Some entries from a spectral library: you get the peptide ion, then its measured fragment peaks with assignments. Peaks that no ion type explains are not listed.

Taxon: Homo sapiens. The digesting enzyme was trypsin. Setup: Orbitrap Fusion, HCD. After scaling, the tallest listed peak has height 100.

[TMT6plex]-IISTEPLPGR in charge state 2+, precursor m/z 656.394
155.081 6 int PG
157.108 4 y1-H2O
158.092 8 y1-NH3
175.118 31 y1
183.149 4 int PL-CO
211.143 3 int PL
215.113 8 y2-NH3
230.170 100 whole tag
312.166 56 y3-NH3
315.258 37 a1
329.192 26 y3
343.253 49 b1
428.342 4 a2
456.338 19 b2
522.298 7 y5-NH3
539.329 70 y5
543.371 13 b3
616.425 3 a4
626.404 10 b4-H2O
644.417 14 b4
650.355 3 y6-H2O
745.462 12 a5
755.454 7 b5-H2O
769.422 7 y7
773.459 54 b5
856.454 23 y8
870.508 12 b6
955.600 6 a7
969.532 38 y9
983.593 16 b7
Estimated probability: 0.99

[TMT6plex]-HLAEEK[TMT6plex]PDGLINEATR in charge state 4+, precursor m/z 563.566
158.092 13 y1-NH3
175.119 34 y1
201.087 6 int AE
213.087 12 int PD
230.113 15 y4-NH3²⁺
230.170 100 whole tag
240.660 12 b2²⁺
244.092 9 int NE
259.139 7 y2-NH3
270.108 21 int PDG
276.175 16 b3²⁺
330.178 6 y3-NH3
339.233 6 a1
340.698 12 b4²⁺
347.204 19 y3
367.229 58 b1
389.569 16 b6³⁺
405.221 10 b5²⁺
476.246 21 y4
480.314 24 b2
551.350 16 b3
573.256 13 y5-NH3
583.848 57 b6²⁺
590.288 70 y5
616.348 8 int EEK[TMT6plex]
680.388 13 b4
689.887 26 b8²⁺
703.371 28 y6
718.400 53 b9²⁺
765.938 12 b10-H2O²⁺
774.947 15 b10²⁺
809.435 9 b5
873.470 14 y8
988.505 6 y9
1085.561 12 y10
Estimated probability: 0.99

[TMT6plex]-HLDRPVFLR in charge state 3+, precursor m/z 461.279
120.080 31 F immonium
158.092 20 y1-NH3
169.133 23 int PV-CO
175.118 100 y1
184.118 7 b1²⁺
197.129 16 int PV
230.170 64 whole tag
271.176 8 y2-NH3
298.172 9 b3²⁺
316.198 7 y5²⁺
339.234 12 a1
344.196 12 int PVF
367.227 52 b1
367.712 13 b4-NH3²⁺
376.223 26 b4²⁺
385.737 13 y6-NH3²⁺
394.250 50 y6²⁺
418.243 7 y3-NH3
435.271 28 y3
455.269 7 p-H2O³⁺
474.286 20 b6²⁺
480.313 11 b2
508.305 10 y8²⁺
534.334 28 y4
547.817 22 b7²⁺
577.330 6 b3-H2O
595.341 37 b3
604.349 8 b8²⁺
631.390 84 y5
734.416 10 b4-NH3
770.464 7 y6-NH3
885.490 9 y7-NH3
998.580 22 y8-NH3
Estimated probability: 0.99